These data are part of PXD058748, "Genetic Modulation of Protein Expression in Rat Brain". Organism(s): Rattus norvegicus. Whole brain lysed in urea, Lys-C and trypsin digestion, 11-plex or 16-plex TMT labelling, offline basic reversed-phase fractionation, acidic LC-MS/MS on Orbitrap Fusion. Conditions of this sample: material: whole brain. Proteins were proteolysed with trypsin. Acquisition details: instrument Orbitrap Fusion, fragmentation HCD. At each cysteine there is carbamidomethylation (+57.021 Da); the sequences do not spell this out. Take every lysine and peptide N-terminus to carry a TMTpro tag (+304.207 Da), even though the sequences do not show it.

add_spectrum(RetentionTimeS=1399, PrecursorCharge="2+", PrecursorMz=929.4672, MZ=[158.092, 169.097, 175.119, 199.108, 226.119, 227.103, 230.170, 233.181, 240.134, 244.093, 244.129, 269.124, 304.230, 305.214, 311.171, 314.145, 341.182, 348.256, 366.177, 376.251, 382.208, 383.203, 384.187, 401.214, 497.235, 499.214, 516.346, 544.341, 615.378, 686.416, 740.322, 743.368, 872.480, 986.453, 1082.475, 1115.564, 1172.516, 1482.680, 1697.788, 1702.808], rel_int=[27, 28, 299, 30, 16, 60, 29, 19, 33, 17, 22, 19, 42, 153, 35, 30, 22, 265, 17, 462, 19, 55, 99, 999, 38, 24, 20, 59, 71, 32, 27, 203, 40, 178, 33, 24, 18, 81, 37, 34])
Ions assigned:
- y1-NH3, 158.09
- internal PA, 169.10
- y1, 175.12
- internal PE-CO, 199.11
- internal PE, 227.10
- internal PAA, 240.13
- internal QD, 244.09
- cleaved tag, 305.21
- internal PAAA, 311.17
- a1, 348.26
- b1, 376.25
- internal PAAAA, 382.21
- y3-H2O, 383.20
- y3-NH3, 384.19
- y3, 401.21
- internal PAAAAD, 497.24
- y4-NH3, 499.21
- a3, 516.35
- b3, 544.34
- b4, 615.38
- b5, 686.42
- y6, 743.37
- b7, 872.48
- y9, 986.45
- b10, 1115.56
- y11, 1172.52
- y15, 1482.68
Proposed sequence: APAAAADAGDVQDPER
ID confidence: almost certain, 99%
Theoretical neutral mass: 1856.9189 Da | Mass error: +0.5 ppm | Matched intensity: 91% | Backbone bonds with an ion: 8 of 15 | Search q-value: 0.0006 | Source protein: Similar to human chromosome 1 open reading frame 198 (C19h1orf198, D3ZY47) | Residues: 79-94 | Measured neutral mass: 1856.920 Da | Stretches of unproven order: P2-A3, A6-D7, A8-D10, V11-D13, P14-E15